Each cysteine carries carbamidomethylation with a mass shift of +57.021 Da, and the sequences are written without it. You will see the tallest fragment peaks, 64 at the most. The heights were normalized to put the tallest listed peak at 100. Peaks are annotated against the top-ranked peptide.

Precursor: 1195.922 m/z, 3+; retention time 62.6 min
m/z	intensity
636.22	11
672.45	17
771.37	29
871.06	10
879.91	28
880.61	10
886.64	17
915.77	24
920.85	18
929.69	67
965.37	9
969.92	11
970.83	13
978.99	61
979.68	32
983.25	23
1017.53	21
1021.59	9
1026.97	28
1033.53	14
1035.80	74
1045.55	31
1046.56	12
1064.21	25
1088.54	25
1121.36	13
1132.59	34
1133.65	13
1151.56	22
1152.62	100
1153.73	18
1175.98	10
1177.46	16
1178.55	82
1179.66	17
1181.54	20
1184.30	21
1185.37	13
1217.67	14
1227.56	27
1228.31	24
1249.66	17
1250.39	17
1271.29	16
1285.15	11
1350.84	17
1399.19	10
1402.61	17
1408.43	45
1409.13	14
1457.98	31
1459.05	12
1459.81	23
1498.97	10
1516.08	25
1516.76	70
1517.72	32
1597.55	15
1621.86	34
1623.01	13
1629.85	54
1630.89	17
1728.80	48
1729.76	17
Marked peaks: 672.45: y_6, 771.37: y_7 +V, 886.64: y_8 +D, 1017.53: y_9 +M, 1088.54: y_10 +A, 1217.67: y_11 +E, 1402.61: y_13 +GQ, 1459.81: y_14 +G, 1516.76: y_15 +G, 1629.85: y_16 +L, 1728.80: y_17 +V, 983.25: y_19++ +HV, 1227.56: y_23++, 1271.29: y_24++ +S, 1597.55: y_31++, 1045.55: b_10, 1132.59: b_11 +S, 1621.86: b_15, 929.69: b_17++ +HV, 978.99: b_18++ +V, 1035.80: b_19++ +L, 1064.21: b_20++ +G, 1121.36: b_22++ +GG, 1249.66: b_24++ +QE, 1285.15: b_25++ +A, 1350.84: b_26++ +M, 1408.43: b_27++ +D, 1457.98: b_28++ +V, 1046.56: b_10 isotope, 1133.65: b_11 isotope, 1517.72: y_15 isotope, 1623.01: b_15 isotope, 1630.89: y_16 isotope, 1729.76: y_17 isotope
Peptide candidates:
1. TER[Label:13C(6)]PVNSAALSPNYDHVVLGGGQEAMDVTTTSTR[Label:13C(6)] | 99%
Share of listed intensity explained: 60%; Backbone bonds with an ion: 16 of 33; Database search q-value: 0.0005; From protein: Eukaryotic translation initiation factor 3 subunit I (Eif3i, Q9QZD9); Location: 228-261; Protein's organism: Mus musculus; Neutral mass: 3584.744 Da; Order not shown by the fragments: T1-R3, P4-L10, P12-D15, H16-V17, T29-R34

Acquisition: The sample material stems from Mus musculus. The sample: strain: TtT/GF; material: cultured cells; silac mix: vehicle (light) and TGFβ (heavy); fraction: fraction 5. Proteolysis was carried out with trypsin. Data acquired on LTQ Orbitrap. Expect fragment mass errors of up to 0.5 m/z.